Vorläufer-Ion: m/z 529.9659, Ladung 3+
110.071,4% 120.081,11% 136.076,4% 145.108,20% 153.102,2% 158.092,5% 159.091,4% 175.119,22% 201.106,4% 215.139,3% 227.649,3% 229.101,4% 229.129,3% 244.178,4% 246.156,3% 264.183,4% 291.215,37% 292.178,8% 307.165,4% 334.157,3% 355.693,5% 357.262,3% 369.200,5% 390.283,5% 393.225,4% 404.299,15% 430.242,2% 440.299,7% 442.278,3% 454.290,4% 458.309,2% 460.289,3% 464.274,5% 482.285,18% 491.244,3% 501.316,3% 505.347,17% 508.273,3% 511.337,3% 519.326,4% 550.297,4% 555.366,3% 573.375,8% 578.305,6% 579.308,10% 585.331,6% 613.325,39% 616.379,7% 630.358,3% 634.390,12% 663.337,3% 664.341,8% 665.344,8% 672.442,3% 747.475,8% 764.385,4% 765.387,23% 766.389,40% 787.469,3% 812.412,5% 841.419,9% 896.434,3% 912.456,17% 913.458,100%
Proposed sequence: [+144.1021]-HSLMPMLETLK[+144.1021] (confidence 99%)
PTMs: an iTRAQ 4-plex tag on the N-terminus and an iTRAQ 4-plex tag on K11 | Molecular formula: C65[13C]6H122N16[15N]2O18S2 | Explained intensity: 36% | Backbone bonds with an ion: 9 of 10 | Observed mass: 1586.876 Da
Fragment annotation: 291.215 (y1), 404.299 (y2), 505.347 (y3), 634.390 (y4), 747.475 (y5), 369.200 (b2), 482.285 (b3), 613.325 (b4), 307.165 (b4^2), 355.693 (b5^2), 841.419 (b6), 616.379 (y4-18), 464.274 (b3-18), 454.290 (a3), 585.331 (a4), 110.071 (imm H), 145.108 (intact tag)

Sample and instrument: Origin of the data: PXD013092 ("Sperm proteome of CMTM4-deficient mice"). Material from Mus musculus was analysed. Conditions of this sample: material: sperm; itraq mix: Cmtm4 knockout and wild type. Digest: trypsin. The mass spectrometer was Q Exactive.